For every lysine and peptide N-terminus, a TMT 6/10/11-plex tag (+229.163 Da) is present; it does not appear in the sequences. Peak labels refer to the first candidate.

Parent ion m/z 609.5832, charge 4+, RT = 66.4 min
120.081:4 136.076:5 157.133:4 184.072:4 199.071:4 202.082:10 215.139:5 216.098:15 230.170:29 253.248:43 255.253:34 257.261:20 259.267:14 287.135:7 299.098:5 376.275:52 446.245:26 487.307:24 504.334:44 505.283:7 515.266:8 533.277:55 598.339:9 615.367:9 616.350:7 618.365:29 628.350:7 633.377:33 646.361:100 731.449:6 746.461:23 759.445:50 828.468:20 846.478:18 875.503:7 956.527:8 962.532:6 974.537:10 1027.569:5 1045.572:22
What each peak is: y1 +K 376.275, y2 +Q 504.334, y3 +E 633.377, y4 +L 746.461, y5 +E 875.503, y6 +S 962.532, b2 +TD 446.245, b3 +S 533.277, b4 +L 646.361, b5 +L 759.445, b6 +S 846.478, b7 +Q 974.537, b8 +A 1045.572, y2-NH3 487.307, y3-H2O 615.367, y3-NH3 616.350, b3-H2O 515.266, b4-H2O 628.350, b6-H2O 828.468, b7-H2O 956.527, b8-H2O 1027.569, a3 505.283, a4 618.365, a5 731.449, internal SN-H2O 184.072, internal SN 202.082, internal SQ 216.098, internal SQA 287.135, cleaved tag 230.170
Peptide call: TDSLLSQALSNNSELEQK
Certainty: 0.99
Other candidates: nothing close
Modifications: only the fixed ones
Molecular formula: C97[13C]8H177N25[15N]2O38
Mass error: +3.3 ppm
Explained intensity: 81%
From protein: Uncharacterized protein (KIW84_074098, A0A9D4VSV0)
Position in protein: 432-449
Taxon: Pisum sativum
Order taken from the database: T1-D2, L9-N12

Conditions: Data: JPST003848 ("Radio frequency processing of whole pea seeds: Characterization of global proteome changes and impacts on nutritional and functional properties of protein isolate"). organism=Lathyrus oleraceus subsp. oleraceus. The sample: material: seed protein isolate. For digestion, trypsin was used. Acquisition was done on Q Exactive.